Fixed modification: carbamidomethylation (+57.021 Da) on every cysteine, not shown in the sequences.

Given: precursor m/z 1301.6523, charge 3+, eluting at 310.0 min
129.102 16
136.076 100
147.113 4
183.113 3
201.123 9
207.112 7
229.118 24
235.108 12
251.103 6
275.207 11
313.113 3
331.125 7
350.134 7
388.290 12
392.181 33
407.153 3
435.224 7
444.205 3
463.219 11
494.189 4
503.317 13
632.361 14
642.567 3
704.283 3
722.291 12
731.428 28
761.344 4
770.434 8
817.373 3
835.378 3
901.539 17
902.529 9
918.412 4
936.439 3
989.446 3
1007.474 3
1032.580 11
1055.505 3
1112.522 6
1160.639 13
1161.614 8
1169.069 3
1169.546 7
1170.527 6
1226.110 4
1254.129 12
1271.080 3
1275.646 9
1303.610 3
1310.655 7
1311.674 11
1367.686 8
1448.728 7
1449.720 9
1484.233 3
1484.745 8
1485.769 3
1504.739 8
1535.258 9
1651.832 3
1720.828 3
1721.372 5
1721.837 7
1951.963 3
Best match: LDYAGSDLTAYLLGLLNSAGNEFTQDQMGIVEDIKK (firm)
Modified residues: none
Elemental formula: C172H272N42O59S
Calculated monoisotopic mass: 3901.9296 Da
Precursor error: +1.4 ppm
Measured neutral mass: 3901.935 Da
Stretches of unproven order: L1-D2, G5-D7, G14-L15, S18-A19, G20-E22, T24-Q25, G29-I30
Annotated peaks: 129.102 y1-H2O | 136.076 immonium Y | 147.113 y1 | 201.123 a2 | 207.112 internal YA-CO | 229.118 b2 | 235.108 internal YA | 275.207 y2 | 331.125 internal AGSD | 350.134 internal DYA | 388.290 y3 | 392.181 b3 | 407.153 internal DYAG | 435.224 a4 | 463.219 b4 | 503.317 y4 | 632.361 y5 | 704.283 b7-H2O | 722.291 b7 | 731.428 y6 | 817.373 b8-H2O | 835.378 b8 | 901.539 y8 | 918.412 b9-H2O | 936.439 b9 | 989.446 b10-H2O | 1007.474 b10 | 1032.580 y9 | 1055.505 y19 2+ | 1112.522 y20 2+ | 1160.639 y10 | 1169.069 y21 2+ | 1170.527 b11 | 1254.129 y23 2+ | 1275.646 y11 | 1310.655 y24 2+ | 1448.728 y26 2+ | 1484.233 y27 2+ | 1484.745 y27 2+ M+1 | 1504.739 y13 | 1651.832 y14 | 1951.963 b19

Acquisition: Sample species: Homo sapiens. Sample conditions: material: ejaculated spermatozoa. Proteolysis was carried out with trypsin. Fragmentation type: HCD.